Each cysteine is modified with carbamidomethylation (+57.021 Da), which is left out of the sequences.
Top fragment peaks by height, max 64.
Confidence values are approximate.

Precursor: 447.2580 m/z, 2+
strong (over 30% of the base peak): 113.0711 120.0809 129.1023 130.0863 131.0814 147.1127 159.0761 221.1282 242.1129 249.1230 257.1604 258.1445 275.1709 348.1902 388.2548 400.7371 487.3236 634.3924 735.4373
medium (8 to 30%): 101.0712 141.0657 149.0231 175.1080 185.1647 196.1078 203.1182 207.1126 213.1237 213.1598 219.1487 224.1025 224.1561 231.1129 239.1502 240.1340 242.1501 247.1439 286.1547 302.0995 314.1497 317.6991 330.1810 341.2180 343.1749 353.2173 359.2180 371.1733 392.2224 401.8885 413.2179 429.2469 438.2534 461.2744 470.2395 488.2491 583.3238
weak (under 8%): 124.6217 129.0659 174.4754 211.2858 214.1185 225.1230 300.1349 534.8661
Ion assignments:
- y1, 147.1127
- y2, 275.1709
- y3, 388.2548
- y4, 487.3236
- y5, 634.3924
- y5^2+, 317.6991
- y6, 735.4373
- b2, 159.0761
- y1-H2O, 129.1023
- y1-NH3, 130.0863
- y2-H2O, 257.1604
- y2-NH3, 258.1445
- y6-H2O^2+, 359.2180
- b2-H2O, 141.0657
- b3-H2O, 242.1129
- b5-H2O, 488.2491
- a2, 131.0814
- prec-H2O^2+, 438.2534
- internal VL-CO, 185.1647
- internal VL, 213.1598
- internal FV-CO, 219.1487
- internal TF-CO, 221.1282
- internal TF-H2O, 231.1129
- internal LQ, 242.1501
- internal FV, 247.1439
- internal TF, 249.1230
- internal TFV-H2O, 330.1810
- internal VLQ, 341.2180
- internal TFV, 348.1902
- internal TFVL, 461.2744
- imm Q, 101.0712
- imm F, 120.0809
Possible identities:
#1 GTTFVLQK | secure
Modified residues: none
Monoisotopic mass: 892.5018 Da
Intensity explained: 74%
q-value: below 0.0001
Order not fixed by the main ion series: G1-T2

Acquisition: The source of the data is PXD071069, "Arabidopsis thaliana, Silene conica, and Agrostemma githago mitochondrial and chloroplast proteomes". Sample details: organism: Arabidopsis thaliana; strain: Col-0; material: purified chloroplasts from rosette leaves; time: about 9 weeks after sowing; medium: potting mix, short day (10 h light); extract: PreOmics iST lysis, S-trap tryptic digest. Proteins were cut into peptides with trypsin. Mass spectrometer Q Exactive HF, fragmentation HCD.